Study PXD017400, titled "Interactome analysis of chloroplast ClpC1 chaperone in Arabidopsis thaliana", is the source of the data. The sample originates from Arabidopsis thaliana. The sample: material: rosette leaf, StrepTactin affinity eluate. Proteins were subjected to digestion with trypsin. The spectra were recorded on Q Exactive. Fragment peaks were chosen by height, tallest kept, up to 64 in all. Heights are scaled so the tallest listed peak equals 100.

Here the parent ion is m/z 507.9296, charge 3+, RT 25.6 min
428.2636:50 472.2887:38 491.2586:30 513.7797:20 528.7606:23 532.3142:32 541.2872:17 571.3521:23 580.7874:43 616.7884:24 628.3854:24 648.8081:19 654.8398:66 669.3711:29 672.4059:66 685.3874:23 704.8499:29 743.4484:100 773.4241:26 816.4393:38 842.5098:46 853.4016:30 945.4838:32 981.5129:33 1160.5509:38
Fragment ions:
532.31 y5
669.37 y6 +H
816.44 y7 +F
945.48 y8 +E
1160.55 y10 +SQ
580.79 y10(2+)
704.85 y12(2+) +TF
853.40 b7
528.76 y9-NH3(2+)
Hits:
  LTFSQEFHGNITK (0.99)
Mods: none; Elemental formula: C69H104N18O21; Intensity explained: 33%; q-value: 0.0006; Protein: AP-4 complex subunit mu (AP4M, Q9SB50); Position in protein: 387-399; Species: Arabidopsis thaliana; Observed mass: 1520.767 Da; Order not fixed by the main ion series: T2-F3, S4-Q5, G9-K13